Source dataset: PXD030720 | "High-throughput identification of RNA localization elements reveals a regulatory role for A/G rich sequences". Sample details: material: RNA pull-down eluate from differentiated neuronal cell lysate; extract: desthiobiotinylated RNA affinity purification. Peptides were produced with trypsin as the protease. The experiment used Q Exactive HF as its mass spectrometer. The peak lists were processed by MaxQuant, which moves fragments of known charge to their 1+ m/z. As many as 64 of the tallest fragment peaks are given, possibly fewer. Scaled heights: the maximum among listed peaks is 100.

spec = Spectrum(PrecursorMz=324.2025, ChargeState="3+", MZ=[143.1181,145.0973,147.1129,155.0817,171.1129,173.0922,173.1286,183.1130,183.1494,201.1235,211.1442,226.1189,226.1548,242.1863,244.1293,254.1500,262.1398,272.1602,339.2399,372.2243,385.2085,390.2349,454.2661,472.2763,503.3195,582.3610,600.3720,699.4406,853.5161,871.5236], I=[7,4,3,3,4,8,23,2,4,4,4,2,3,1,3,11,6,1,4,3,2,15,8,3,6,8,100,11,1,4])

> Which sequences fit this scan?
VATVPIKDK (prob. 99%)

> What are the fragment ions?
y1	147.1129
y2	262.1398
y3	390.2349
y4	503.3195
y5	600.3720
y6	699.4406
y8	871.5236
b2	171.1129
b3	272.1602
y2-H2O	244.1293
y3-H2O	372.2243
y5-H2O	582.3610
y8-H2O	853.5161
b3-H2O	254.1500
a2	143.1181
AT-CO internal	145.0973
AT-H2O internal	155.0817
AT internal	173.0922
TV-CO internal	173.1286
TV-H2O internal	183.1130
PI-CO internal	183.1494
TV internal	201.1235
PI internal	211.1442
IK internal	242.1863
PIK internal	339.2399
PIKD internal	454.2661

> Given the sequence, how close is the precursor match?
Theory gives m/z 324.2026; the error is then -0.2 ppm.

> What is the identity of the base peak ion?
m/z 600.3720 is y5: the last 5 residues (PIKDK), charge 1+.